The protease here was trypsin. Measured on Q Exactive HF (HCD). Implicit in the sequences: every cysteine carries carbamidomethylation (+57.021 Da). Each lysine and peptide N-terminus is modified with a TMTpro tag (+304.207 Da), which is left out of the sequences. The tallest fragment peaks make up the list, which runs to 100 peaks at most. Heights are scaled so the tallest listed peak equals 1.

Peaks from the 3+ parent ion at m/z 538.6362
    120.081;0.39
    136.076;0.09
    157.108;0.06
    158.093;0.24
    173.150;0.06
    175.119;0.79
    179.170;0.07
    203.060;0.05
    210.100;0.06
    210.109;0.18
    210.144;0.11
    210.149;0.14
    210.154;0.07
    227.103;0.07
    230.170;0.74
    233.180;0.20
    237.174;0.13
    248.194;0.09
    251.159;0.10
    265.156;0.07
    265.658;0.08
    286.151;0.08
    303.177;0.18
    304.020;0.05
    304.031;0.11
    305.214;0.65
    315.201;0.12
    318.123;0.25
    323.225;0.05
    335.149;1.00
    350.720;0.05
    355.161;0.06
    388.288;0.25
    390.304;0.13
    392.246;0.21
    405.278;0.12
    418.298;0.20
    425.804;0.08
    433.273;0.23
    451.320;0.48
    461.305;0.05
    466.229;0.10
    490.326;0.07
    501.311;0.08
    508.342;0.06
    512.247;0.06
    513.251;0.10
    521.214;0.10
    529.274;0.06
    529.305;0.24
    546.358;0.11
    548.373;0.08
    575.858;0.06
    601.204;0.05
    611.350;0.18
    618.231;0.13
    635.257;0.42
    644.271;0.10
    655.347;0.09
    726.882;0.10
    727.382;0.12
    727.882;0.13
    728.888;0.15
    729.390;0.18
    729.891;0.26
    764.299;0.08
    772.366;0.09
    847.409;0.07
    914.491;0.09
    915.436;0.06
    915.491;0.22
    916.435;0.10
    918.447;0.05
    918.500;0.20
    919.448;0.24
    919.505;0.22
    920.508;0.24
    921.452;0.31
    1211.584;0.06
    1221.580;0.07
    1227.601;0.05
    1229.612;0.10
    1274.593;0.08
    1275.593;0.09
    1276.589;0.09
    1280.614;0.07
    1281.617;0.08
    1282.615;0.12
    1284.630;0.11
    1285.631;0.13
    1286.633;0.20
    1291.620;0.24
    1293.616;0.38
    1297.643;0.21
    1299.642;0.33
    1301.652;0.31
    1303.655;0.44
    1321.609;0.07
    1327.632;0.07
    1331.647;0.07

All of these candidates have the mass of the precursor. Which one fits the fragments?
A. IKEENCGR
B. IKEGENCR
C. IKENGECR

Selected: C, IKENGECR. A count of matched b and y ions gives 6 for A, 7 for B and 9 for C.

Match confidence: very strong
Peak identities:
mz,ion
157.108,y1-H2O
158.093,y1-NH3
175.119,y1
305.214,whole tag
318.123,y2-NH3
335.149,y2
390.304,a1
418.298,b1
425.804,b2++
490.326,b3++
521.214,y4
575.858,b5++
618.231,y5-NH3
635.257,y5
764.299,y6